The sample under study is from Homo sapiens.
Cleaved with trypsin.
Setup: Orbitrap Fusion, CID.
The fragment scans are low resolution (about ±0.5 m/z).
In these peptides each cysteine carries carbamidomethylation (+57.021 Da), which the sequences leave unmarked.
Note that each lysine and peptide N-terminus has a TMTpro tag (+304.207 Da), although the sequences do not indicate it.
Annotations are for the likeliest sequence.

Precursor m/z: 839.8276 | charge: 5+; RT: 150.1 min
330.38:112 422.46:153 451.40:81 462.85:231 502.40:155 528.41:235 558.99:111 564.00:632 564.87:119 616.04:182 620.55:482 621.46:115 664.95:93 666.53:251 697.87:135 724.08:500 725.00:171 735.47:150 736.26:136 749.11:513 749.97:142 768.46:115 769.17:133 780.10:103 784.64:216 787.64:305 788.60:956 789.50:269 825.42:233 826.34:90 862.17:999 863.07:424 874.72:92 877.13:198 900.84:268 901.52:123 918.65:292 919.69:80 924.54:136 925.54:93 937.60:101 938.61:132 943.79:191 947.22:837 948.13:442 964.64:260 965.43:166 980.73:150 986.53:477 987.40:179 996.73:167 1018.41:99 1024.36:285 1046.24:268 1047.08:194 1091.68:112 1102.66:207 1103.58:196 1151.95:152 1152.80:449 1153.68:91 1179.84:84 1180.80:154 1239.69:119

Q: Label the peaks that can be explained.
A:
451.40 y1
330.38 y3++
422.46 y5++
502.40 y6++
558.99 y7++
616.04 y8++
666.53 y9++
724.08 y10++
788.60 y11++
862.17 y12++
918.65 y13++
947.22 y14++
996.73 y15++
943.79 y22+++
825.42 b5
924.54 b6
564.00 b8++
1239.69 b9
620.55 b9++
749.11 b11++
1046.24 b16++
1102.66 b17++
1180.80 b19++
986.53 y23+++ or y6-NH3
826.34 b5 M+1
925.54 b6 M+1

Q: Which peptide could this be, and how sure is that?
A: FQSSAVMALQEACEAYLVGLFEDTNLCAIHAK (99%)

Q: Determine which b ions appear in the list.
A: b5, b6, b8, b9, b11, b16, b17 and b19.

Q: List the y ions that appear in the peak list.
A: y1, y3, y5, y6, y7, y8, y9, y10, y11, y12, y13, y14, y15 and y22.